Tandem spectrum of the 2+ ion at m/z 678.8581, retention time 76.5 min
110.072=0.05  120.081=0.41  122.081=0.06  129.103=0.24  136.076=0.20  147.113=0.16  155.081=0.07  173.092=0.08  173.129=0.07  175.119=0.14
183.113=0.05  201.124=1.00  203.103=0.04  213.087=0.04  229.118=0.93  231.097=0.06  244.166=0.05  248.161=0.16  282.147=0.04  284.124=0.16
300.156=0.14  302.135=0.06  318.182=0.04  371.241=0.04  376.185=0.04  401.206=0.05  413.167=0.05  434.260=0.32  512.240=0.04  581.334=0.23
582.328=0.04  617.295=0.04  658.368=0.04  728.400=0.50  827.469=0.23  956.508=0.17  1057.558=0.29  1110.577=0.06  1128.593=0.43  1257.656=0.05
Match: VEATEVFFSVTK
Conf.: almost certain, 99%
Runners-up: none
Formula: C63H97N13O20
Calculated monoisotopic mass: 1355.6973 Da
Error: +3.2 ppm
Bonds covered: 9 of 11
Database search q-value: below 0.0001
Source protein: Protein kinase domain-containing protein (A0A3Q7EUR6)
Precursor neutral mass: 1355.702 Da
Peak labels: 120.08 -> immonium F | 129.10 -> y1-H2O | 147.11 -> y1 | 155.08 -> int AT-H2O | 173.09 -> int AT | 201.12 -> a2 | 203.10 -> int TE-CO | 213.09 -> int TE-H2O | 229.12 -> b2 | 231.10 -> int TE | 248.16 -> y2 | 282.15 -> b3-H2O | 284.12 -> int EAT-H2O | 300.16 -> b3 | 302.14 -> int EAT | 376.19 -> int EVF | 401.21 -> b4 | 434.26 -> y4 | 512.24 -> b5-H2O | 581.33 -> y5 | 728.40 -> y6 | 827.47 -> y7 | 956.51 -> y8 | 1057.56 -> y9 | 1110.58 -> y10-H2O | 1128.59 -> y10

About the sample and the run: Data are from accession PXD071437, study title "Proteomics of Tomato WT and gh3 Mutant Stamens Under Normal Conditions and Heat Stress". Source organism: Solanum lycopersicum. Sample conditions: strain: Micro-Tom; material: stamens from 10 mm floral buds. Digestion was done with trypsin. Instrument for these spectra: Q Exactive.